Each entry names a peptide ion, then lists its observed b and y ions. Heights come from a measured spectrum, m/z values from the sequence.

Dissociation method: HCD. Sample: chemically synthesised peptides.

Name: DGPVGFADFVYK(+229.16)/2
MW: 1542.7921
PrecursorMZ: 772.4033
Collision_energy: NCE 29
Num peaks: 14
270.108 21 b3
369.177 5 b4
376.276 66 y1
426.198 25 b5
539.339 100 y2
573.267 16 b6
638.407 45 y3
644.304 8 b7
686.379 24 y10^2+
785.476 49 y4
900.503 62 y5
971.540 85 y6
1118.608 33 y7
1175.630 81 y8

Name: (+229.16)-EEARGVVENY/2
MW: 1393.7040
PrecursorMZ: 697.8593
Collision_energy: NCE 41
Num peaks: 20
182.081 30 y1
296.124 21 y2
359.213 58 b1
386.711 30 b5^2+
436.245 30 b6^2+
485.780 27 b7^2+
488.255 85 b2
550.301 82 b8^2+
559.292 100 b3
607.322 36 b9^2+
680.325 3 y6
715.394 12 b4
772.415 9 b5
836.426 9 y7
871.484 15 b6
907.463 67 y8
970.552 9 b7
1036.506 39 y9
1099.594 12 b8
1213.637 3 b9

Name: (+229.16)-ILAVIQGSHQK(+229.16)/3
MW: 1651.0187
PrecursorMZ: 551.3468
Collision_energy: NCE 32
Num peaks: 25
321.200 56 y3^2+
343.254 17 b1
364.716 19 y4^2+
376.276 54 y1
393.227 28 y5^2+
456.338 13 b2
457.256 9 y6^2+
504.334 85 y2
513.798 11 y7^2+
527.375 48 b3
563.333 6 y8^2+
574.853 11 b9^2+
598.851 4 y9^2+
626.444 100 b4
638.882 15 b10^2+
641.393 31 y3
655.393 11 y10^2+
728.425 13 y4
739.528 44 b5
785.447 43 y5
867.586 17 b6
913.505 13 y6
924.608 13 b7
1011.640 22 b8
1026.589 6 y7

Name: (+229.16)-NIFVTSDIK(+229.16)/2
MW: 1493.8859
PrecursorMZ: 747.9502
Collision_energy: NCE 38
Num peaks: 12
344.213 100 b1
376.276 44 y1
457.297 49 b2
489.360 64 y2
604.366 42 b3
691.419 11 y4
703.434 19 b4
792.466 20 y5
804.482 7 b5
891.535 12 y6
1006.541 5 b7
1038.603 1 y7

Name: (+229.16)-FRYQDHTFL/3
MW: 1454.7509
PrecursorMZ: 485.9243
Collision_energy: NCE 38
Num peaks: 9
132.102 4 y1
267.173 2 b2^2+
279.170 6 y2
377.239 1 b1
412.734 2 b4^2+
470.248 100 b5^2+
538.777 37 b6^2+
589.301 4 b7^2+
939.489 3 b5

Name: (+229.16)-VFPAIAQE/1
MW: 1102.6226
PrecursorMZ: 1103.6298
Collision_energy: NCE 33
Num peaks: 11
276.119 4 y2
329.239 80 b1
460.240 4 y4
476.307 100 b2
573.360 9 b3
628.330 18 y6
644.397 66 b4
757.481 45 b5
775.398 12 y7
828.518 25 b6
956.577 9 b7

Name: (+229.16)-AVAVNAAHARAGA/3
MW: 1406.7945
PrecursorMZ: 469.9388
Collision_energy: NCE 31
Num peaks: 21
291.659 23 y6^2+
301.207 4 b1
327.178 15 y7^2+
362.696 11 y8^2+
400.276 20 b2
419.718 15 y9^2+
445.252 17 y5
469.252 4 y10^2+
471.313 100 b3
482.282 2 b8^2+
554.305 1 y12^2+
570.381 53 b4
582.311 65 y6
595.851 2 b10^2+
653.348 42 y7
659.881 7 b12^2+
684.424 38 b5
724.385 21 y8
755.461 11 b6
826.498 7 b7
838.428 19 y9

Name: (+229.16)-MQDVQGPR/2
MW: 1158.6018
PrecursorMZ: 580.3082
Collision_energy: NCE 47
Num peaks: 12
175.119 20 y1
272.172 9 y2
329.193 12 y3
361.211 21 b1
457.252 5 y4
489.269 15 b2
556.320 51 y5
604.296 100 b3
671.347 4 y6
703.365 12 b4
799.406 5 y7
831.423 4 b5

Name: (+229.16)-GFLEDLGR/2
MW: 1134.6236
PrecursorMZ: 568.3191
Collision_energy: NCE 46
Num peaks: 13
175.119 69 y1
232.140 14 y2
287.192 28 b1
345.224 100 y3
434.260 51 b2
460.251 12 y4
547.344 30 b3
589.294 6 y5
676.387 21 b4
702.378 4 y6
791.414 58 b5
849.446 3 y7
904.498 2 b6

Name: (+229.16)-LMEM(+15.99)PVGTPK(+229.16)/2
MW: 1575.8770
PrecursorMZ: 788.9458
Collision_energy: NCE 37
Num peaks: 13
343.254 39 b1
376.276 12 y1
473.328 100 y2
474.295 20 b2
574.376 8 y3
603.337 55 b3
631.398 25 y4
730.466 4 y5
750.373 8 b4
827.519 31 y6
946.494 1 b6
1003.515 1 b7
1104.563 2 b8

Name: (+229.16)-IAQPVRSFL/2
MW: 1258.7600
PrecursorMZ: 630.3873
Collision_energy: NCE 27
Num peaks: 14
279.170 10 y2
343.254 100 b1
366.202 7 y3
414.291 43 b2
447.790 68 b6^2+
491.306 40 b7^2+
522.303 8 y4
542.350 83 b3
564.840 64 b8^2+
621.372 64 y5
718.425 55 y6
738.471 22 b5
846.483 23 y7
917.520 78 y8